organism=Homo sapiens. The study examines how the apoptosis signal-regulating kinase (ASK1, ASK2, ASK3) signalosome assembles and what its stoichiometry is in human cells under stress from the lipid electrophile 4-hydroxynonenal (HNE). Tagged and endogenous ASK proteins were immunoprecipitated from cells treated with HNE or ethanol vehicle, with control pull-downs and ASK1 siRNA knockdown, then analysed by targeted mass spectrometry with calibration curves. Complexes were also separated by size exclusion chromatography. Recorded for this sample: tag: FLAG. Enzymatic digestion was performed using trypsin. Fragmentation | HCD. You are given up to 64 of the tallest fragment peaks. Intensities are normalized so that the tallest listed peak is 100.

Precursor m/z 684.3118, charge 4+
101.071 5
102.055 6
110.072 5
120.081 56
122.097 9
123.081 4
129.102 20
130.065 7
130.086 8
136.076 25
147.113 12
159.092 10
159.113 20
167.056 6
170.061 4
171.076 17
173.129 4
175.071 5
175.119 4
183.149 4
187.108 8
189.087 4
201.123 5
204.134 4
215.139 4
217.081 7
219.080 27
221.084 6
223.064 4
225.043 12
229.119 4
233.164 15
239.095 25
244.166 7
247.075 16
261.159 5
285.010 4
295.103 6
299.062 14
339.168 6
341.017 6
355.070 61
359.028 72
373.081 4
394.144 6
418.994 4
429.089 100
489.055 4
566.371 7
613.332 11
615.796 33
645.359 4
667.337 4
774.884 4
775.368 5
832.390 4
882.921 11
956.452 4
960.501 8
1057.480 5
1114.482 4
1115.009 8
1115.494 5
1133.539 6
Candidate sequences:
1. DMFLDSNFTDTESRDHGASWFKK, strong
Modified residues: none
Error: +1.9 ppm
Share of listed intensity explained: 25%
Protein match: Mitogen-activated protein kinase kinase kinase 5 (MAP3K5, Q99683)
Protein's organism: Homo sapiens
Observed mass: 2733.218 Da
Order not shown by the fragments: D1-M2, L4-N7, T11-D15, H16-K22
Peak assignments: 102.055 E immonium; 110.072 H immonium; 120.081 F immonium; 129.102 y1-H2O; 130.086 y1-NH3; 147.113 y1; 159.092 W immonium; 219.080 a2; 247.075 b2; 394.144 b3; 774.884 y13(2+); 832.390 y14(2+); 882.921 y15(2+); 956.452 y16(2+); 960.501 y8